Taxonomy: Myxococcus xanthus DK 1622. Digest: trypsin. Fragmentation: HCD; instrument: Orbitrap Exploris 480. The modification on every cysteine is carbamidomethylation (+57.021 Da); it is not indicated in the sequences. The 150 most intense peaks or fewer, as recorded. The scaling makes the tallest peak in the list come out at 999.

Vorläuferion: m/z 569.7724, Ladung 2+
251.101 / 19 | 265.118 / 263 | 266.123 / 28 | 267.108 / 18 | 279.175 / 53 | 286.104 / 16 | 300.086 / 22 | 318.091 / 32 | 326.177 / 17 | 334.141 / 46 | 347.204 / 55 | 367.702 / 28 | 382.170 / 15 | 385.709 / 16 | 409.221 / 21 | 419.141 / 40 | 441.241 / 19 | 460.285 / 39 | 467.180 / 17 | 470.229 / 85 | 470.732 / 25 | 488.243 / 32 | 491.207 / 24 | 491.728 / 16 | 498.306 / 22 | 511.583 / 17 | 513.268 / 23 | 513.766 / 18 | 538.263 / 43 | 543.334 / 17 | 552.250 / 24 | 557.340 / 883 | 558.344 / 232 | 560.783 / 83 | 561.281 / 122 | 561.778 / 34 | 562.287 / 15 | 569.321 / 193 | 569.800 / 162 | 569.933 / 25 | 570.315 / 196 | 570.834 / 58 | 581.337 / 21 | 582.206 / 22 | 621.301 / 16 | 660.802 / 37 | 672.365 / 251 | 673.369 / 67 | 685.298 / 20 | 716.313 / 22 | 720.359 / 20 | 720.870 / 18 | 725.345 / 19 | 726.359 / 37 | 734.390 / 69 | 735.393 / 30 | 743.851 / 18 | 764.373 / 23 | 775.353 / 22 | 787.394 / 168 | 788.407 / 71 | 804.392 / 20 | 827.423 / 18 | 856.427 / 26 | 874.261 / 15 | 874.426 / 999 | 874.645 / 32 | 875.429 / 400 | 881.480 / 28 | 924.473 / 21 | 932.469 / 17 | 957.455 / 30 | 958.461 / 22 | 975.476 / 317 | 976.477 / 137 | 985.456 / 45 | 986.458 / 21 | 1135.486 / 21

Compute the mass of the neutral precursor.
Multiplying (m/z − 1.00728) by 2 gives a neutral mass of 1137.530 Da.

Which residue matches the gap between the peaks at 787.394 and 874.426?
For a gap of 87.032, the match is serine (S), with residue mass 87.032.

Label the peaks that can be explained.
347.204 → y_3 +TAR
460.285 → y_4 +I
557.340 → y_5 +P
279.175 → y_5²⁺
672.365 → y_6 +D
787.394 → y_7 +D
874.426 → y_8 +S
975.476 → y_9 +T
488.243 → y_9²⁺
265.118 → b_2 +YT
467.180 → b_4 +SD
582.206 → b_5 +D
856.427 → y_8-H2O
957.455 → y_9-H2O
334.141 → b_3-H2O
318.091 → int SDD
419.141 → int TSDD
266.123 → b_2 M+1
558.344 → y_5 M+1
673.369 → y_6 M+1
875.429 → y_8 M+1
958.461 → y_9-H2O M+1
976.477 → y_9 M+1

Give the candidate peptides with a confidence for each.
1. YTSDDPITAR (prob. 0.99)

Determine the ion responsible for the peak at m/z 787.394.
The peak at m/z 787.394 comes from y_7, that is, the last 7 residues (DDPITAR), charge 1+.

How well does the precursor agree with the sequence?
With a calculated m/z of 569.7724, the error comes to 0.0 ppm.

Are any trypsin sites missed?
None.